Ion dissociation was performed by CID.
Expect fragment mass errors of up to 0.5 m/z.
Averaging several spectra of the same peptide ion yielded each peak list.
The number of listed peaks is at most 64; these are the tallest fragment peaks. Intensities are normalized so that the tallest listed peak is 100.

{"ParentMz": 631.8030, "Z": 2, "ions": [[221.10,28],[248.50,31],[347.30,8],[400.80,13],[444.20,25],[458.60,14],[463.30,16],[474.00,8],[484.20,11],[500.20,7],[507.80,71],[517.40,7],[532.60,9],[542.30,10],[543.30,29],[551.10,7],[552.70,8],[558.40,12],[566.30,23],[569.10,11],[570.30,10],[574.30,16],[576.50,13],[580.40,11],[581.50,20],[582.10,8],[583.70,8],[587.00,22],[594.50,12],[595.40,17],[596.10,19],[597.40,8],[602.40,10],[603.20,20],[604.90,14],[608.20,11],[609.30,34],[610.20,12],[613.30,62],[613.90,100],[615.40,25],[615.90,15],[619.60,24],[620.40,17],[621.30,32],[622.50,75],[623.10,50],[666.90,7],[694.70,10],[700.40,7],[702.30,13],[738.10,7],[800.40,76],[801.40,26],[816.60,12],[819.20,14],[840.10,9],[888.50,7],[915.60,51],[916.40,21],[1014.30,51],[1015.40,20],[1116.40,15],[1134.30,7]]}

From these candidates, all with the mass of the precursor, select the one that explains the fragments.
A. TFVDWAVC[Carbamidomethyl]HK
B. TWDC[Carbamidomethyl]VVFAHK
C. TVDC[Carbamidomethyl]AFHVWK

A = TFVDWAVC[Carbamidomethyl]HK. b and y ions that find a matching peak: 14 for A, 4 for B and 6 for C.

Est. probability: 99%
Peak identities: 221.10 [a2], 400.80 [y6++], 444.20 [y3], 463.30 [b4], 507.80 [y8++], 543.30 [y4], 581.50 [y9++], 597.40 [y5-NH3], 622.50 [p-H2O++], 702.30 [b6-H2O], 800.40 [y6], 915.60 [y7], 916.40 [y7 isotope], 1014.30 [y8], 1015.40 [y8 isotope], 1116.40 [b9]